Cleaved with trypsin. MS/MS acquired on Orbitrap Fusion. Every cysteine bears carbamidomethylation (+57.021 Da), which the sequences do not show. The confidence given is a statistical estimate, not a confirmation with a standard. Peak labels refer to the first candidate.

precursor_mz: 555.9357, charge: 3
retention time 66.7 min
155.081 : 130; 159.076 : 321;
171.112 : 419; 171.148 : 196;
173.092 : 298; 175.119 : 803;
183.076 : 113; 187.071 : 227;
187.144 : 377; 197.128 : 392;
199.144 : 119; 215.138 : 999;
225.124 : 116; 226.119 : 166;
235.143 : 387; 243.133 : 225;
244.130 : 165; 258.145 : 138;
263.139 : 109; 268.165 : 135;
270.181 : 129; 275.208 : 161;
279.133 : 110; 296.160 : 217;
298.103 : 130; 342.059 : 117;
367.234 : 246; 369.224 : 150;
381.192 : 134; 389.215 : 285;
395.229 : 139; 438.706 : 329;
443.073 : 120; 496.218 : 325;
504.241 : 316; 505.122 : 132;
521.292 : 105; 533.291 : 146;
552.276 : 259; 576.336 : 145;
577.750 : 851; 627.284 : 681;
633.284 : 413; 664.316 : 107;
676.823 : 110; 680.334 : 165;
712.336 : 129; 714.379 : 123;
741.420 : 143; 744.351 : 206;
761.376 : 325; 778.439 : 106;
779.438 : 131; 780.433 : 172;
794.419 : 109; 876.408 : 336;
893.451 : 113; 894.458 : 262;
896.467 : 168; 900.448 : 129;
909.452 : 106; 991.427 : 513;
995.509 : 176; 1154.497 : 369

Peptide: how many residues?
Residue count: 14.

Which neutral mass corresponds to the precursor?
Evaluating 3 × (m/z − 1.00728) gives 1664.785 Da.

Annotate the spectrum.
y1 at 175.119; y3 at 389.215; y4 at 504.241; y5 at 633.284; y6 at 761.376; y6^2 at 381.192; y7 at 876.408; y7^2 at 438.706; y8 at 991.427; y8^2 at 496.218; y9 at 1154.497; y9^2 at 577.750; y10^2 at 627.284; y11^2 at 676.823; y12^2 at 712.336; b2 at 243.133; y6-NH3 at 744.351; b2-H2O at 225.124; b3-H2O at 296.160; b4-H2O at 395.229; a2 at 215.138; internal AV at 171.112; internal VV-CO at 171.148; internal VV at 199.144; internal VY-CO at 235.143; internal DK at 244.130; internal KE at 258.145; internal VY at 263.139; internal AVV at 270.181

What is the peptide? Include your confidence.
1) ELAVVYDDKEDVDR (near certain, 99%)

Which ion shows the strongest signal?
Ion: a2. m/z: 215.138. Corresponds to the first 2 residues (EL), charge 1+, minus CO.